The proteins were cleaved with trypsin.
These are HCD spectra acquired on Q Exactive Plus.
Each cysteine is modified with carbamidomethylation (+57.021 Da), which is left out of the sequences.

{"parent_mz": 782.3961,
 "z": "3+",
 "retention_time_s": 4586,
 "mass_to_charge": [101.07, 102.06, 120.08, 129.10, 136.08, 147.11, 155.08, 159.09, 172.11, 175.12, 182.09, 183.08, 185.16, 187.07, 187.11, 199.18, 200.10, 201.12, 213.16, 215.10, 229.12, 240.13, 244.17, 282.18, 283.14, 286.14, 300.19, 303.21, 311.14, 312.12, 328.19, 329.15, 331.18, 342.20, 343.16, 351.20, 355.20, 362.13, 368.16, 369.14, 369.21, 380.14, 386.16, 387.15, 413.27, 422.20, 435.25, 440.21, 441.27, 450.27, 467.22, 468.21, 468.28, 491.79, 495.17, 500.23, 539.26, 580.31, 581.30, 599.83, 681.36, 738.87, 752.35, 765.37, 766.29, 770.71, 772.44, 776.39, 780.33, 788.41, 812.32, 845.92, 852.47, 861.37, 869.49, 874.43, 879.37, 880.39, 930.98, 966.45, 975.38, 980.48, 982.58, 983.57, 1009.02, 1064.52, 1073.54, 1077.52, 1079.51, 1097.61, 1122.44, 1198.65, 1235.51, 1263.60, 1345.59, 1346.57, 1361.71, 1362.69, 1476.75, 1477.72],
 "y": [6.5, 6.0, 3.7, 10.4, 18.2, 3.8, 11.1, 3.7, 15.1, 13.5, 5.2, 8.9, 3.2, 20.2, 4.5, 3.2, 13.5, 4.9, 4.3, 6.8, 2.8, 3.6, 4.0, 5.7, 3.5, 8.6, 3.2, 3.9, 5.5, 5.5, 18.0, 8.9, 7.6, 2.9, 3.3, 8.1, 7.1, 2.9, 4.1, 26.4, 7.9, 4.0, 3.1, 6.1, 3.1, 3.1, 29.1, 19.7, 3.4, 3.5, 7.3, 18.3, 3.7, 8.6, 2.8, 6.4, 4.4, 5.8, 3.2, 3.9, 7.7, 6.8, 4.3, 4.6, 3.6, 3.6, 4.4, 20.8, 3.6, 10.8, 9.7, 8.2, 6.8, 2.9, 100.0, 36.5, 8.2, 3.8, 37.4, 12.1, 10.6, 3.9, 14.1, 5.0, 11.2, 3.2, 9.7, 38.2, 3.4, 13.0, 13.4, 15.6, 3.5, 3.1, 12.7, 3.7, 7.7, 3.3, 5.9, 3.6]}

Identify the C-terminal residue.
It is arginine (R).

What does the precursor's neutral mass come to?
2344.166 Da, obtained as 3 × (m/z − 1.00728).

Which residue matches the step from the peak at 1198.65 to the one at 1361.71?
It works out to 163.06, which fits tyrosine (Y) (residue mass 163.06).

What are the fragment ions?
- y1, 175.12
- y2, 303.21
- y6, 772.44
- y7, 869.49
- y7^2, 435.25
- y8, 982.58
- y8^2, 491.79
- y9, 1097.61
- y10, 1198.65
- y10^2, 599.83
- y11, 1361.71
- y11^2, 681.36
- y12, 1476.75
- y12^2, 738.87
- y13^2, 788.41
- y14^2, 845.92
- y15^2, 874.43
- y16^2, 930.98
- y18^2, 1009.02
- y19^2, 1073.54
- b2, 200.10
- b3, 329.15
- b4, 386.16
- y7-NH3, 852.47
- b2-H2O, 182.09
- b2-NH3, 183.08
- b3-H2O, 311.14
- b3-NH3, 312.12
- b4-H2O, 368.16
- b4-NH3, 369.14
- b5-H2O, 467.22
- b5-NH3, 468.21
- b6-H2O, 580.31
- b8-H2O, 752.35
- b10-H2O, 966.45
- b13-H2O, 1345.59
- b13-NH3, 1346.57
- b20-NH3^2, 1077.52
- a1, 101.07
- a2, 172.11
- precursor-H2O^3, 776.39
- internal-VL-CO, 185.16
- internal-EG, 187.07
- internal-DV-CO, 187.11
- internal-DI-CO, 201.12
- internal-VL, 213.16
- internal-DV, 215.10
- internal-DI, 229.12
- internal-EGV, 286.14
- internal-DYT-H2O, 362.13
- internal-DYT, 380.14
- internal-GDVD, 387.15
- internal-DIPN, 440.21
- internal-DYTD, 495.17
- imm E, 102.06
- imm Y, 136.08

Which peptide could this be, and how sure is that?
1) QAEGVLGDVDYTDIPNNQIKR (prob. 99%)

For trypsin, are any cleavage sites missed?
1, located after K20.